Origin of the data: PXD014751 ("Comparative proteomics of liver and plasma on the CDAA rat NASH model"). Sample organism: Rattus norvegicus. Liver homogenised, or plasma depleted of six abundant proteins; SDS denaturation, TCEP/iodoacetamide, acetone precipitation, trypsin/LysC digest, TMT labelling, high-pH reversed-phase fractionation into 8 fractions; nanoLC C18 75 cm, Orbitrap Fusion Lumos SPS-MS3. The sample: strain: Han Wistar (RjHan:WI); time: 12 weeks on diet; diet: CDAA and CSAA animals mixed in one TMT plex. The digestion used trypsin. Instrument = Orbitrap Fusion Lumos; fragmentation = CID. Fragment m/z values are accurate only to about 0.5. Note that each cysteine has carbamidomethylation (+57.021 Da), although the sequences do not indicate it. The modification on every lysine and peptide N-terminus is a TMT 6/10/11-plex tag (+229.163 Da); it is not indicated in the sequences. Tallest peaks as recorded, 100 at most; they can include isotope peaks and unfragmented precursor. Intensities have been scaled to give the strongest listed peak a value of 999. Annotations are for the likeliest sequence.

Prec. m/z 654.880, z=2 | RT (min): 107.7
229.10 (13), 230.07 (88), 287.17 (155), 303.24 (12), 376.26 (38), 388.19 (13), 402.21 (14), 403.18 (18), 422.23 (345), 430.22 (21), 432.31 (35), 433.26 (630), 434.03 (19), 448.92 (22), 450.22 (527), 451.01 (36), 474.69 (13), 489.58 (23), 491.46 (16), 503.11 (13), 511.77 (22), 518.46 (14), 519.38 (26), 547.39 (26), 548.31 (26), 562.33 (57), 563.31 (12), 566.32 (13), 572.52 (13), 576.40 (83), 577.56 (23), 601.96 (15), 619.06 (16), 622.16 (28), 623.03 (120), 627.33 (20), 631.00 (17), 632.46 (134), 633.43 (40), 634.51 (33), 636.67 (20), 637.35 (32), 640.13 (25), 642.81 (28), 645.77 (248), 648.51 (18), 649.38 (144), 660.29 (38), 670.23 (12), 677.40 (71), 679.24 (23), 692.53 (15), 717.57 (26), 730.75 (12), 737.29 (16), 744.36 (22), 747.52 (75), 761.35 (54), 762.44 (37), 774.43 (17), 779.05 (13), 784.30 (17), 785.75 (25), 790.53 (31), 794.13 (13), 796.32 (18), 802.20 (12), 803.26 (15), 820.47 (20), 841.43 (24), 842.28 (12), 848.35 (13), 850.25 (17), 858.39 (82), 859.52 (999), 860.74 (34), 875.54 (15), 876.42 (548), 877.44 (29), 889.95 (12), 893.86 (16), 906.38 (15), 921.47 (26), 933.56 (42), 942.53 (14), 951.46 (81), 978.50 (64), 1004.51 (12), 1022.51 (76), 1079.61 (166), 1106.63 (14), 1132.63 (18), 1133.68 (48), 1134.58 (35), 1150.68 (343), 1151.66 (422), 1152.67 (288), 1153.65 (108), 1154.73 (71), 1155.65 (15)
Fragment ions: b1 = 287.17, y1 = 376.26, a2 = 422.23, y6²⁺ = 430.22, b2-H2O = 432.31, y2 = 433.26, b2 = 450.22, y7²⁺ = 511.77, a3 = 519.38, b3 = 547.39, y3 = 562.33, y3 13C = 563.31, a4 or y4-NH3 = 632.46, precursor-H2O²⁺ = 645.77, y4 = 649.38, b4 = 660.29, y5-H2O = 744.36, b5 = 747.52, y6-H2O = 841.43, y6-H2O 13C = 842.28, b6-H2O = 858.39, y6 = 859.52, b6 = 876.42, b6 13C = 877.44, b7 = 933.56, y7 = 1022.51
Matches:
1. GYPLSEGK 99%
Modifications: only the fixed ones
Calculated monoisotopic mass: 1307.7491 Da
Bonds covered: 7 of 7
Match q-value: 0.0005
Cleavage: one end was not made by the enzyme